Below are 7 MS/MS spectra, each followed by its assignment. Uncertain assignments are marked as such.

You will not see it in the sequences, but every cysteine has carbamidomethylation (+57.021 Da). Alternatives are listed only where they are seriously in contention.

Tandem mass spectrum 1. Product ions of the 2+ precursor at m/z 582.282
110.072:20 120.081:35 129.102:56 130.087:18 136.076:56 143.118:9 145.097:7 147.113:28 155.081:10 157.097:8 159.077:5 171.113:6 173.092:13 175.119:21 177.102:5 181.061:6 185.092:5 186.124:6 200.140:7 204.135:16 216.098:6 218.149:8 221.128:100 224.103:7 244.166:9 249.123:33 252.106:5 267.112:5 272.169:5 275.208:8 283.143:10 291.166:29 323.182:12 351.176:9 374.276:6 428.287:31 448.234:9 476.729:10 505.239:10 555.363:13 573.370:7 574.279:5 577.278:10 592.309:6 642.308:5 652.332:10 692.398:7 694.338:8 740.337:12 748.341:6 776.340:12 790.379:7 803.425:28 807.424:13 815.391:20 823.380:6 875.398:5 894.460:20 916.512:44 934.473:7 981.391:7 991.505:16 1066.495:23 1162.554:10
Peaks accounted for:
147.11	y1
218.15	y2
428.29	y4
692.40	y6
807.42	y7
894.46	y8
991.51	y9
129.10	y1-H2O
130.09	y1-NH3
200.14	y2-H2O
136.08	imm(Y)
Peptide call: DGPSDTYPLAK
Probability correct: 99%
Calculated monoisotopic mass: 1162.5506 Da | Share of listed intensity explained: 27% | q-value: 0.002 | Organism: Brachypodium distachyon | Measured neutral mass: 1162.549 Da

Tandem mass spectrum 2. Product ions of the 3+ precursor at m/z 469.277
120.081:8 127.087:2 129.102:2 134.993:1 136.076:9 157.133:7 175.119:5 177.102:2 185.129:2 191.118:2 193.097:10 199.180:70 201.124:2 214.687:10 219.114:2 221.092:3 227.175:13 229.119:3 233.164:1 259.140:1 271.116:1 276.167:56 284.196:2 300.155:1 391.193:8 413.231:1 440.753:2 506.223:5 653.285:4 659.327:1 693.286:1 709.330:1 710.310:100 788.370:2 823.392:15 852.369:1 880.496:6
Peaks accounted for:
175.12	y1
880.50	y7
440.75	y7^2
185.13	b2
300.16	b3
157.13	a2
Peptide call: ALDLIPTKIHER
Probability correct: 65%
Close rivals: none of these [35%]
Measured neutral mass: 1404.809 Da

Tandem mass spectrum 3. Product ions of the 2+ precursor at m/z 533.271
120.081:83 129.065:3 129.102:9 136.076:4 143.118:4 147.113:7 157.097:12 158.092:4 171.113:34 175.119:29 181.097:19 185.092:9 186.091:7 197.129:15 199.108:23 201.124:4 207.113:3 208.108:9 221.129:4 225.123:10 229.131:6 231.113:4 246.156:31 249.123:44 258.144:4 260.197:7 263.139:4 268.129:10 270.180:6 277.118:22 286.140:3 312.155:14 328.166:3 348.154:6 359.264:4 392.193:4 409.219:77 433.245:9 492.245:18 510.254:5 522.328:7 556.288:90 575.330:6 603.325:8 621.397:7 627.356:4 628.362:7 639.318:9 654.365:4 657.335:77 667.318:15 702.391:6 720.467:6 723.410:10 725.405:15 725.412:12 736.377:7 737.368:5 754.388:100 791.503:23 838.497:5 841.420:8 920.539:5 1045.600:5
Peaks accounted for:
147.11	y1
556.29	y5
657.34	y6
754.39	y7
841.42	y8
225.12	b2
312.16	b3
510.25	b5
129.10	y1-H2O
639.32	y6-H2O
736.38	y7-H2O
737.37	y7-NH3
207.11	b2-H2O
492.25	b5-H2O
197.13	a2
268.13	SPT-H2O internal
286.14	SPT internal
Peptide call: (pyro)-QLSPTSHQGK
Probability correct: 40%
Close rivals: none of these [60%]
Measured neutral mass: 1064.527 Da

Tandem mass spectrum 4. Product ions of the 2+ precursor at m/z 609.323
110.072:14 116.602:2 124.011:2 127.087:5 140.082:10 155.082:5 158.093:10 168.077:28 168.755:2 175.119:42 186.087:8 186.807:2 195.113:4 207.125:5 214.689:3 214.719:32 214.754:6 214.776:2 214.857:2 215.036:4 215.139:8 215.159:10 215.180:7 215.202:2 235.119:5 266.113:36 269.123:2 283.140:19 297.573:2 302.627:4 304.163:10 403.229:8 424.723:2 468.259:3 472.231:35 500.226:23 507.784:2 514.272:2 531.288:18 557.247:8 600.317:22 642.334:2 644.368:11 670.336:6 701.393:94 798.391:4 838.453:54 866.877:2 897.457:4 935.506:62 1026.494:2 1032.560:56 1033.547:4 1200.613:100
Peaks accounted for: no assignments
Peptide call: unidentified
Measured neutral mass: 1216.631 Da

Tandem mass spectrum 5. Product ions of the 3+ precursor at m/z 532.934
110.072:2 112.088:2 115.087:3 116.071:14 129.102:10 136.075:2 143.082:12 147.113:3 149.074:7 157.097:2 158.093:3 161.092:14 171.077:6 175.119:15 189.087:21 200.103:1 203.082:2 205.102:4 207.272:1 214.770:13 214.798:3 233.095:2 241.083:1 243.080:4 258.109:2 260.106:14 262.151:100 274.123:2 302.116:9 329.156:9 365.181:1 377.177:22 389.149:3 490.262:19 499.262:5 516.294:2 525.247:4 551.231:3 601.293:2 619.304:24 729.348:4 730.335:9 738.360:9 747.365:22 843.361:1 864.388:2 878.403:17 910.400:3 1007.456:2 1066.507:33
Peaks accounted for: no assignments
Peptide call: unassigned
Measured neutral mass: 1595.780 Da

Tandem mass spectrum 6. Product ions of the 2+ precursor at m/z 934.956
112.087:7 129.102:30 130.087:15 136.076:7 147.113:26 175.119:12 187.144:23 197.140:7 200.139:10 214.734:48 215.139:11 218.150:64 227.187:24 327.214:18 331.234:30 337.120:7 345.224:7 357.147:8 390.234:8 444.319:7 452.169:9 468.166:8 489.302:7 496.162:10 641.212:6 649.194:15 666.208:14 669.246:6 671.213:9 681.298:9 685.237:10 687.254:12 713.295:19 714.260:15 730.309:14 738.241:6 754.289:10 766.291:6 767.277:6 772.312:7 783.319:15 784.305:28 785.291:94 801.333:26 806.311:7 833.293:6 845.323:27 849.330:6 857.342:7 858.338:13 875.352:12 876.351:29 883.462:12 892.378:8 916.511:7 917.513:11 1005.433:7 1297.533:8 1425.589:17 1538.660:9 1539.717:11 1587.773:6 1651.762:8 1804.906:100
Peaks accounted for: no assignments
Peptide call: not identified
Measured neutral mass: 1867.897 Da

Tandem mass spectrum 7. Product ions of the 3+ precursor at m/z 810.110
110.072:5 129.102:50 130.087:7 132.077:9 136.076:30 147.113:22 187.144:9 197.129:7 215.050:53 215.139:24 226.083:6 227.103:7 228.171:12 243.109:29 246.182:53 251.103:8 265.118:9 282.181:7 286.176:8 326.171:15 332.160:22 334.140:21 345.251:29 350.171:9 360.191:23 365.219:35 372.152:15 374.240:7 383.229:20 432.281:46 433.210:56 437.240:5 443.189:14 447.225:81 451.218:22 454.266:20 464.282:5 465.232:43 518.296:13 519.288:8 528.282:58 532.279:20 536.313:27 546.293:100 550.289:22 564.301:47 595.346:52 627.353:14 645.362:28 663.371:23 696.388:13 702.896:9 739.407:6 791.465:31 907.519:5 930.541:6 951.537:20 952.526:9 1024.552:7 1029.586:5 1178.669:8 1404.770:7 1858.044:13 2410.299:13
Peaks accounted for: no assignments
Peptide call: no peptide assigned
Measured neutral mass: 2427.308 Da

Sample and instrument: The origin of the sample is Brachypodium distachyon. Digestion enzyme: trypsin. Mass spectrometer: Q Exactive HF. Multiply charged fragments may be listed at their singly charged m/z, since the data were charge-deconvoluted.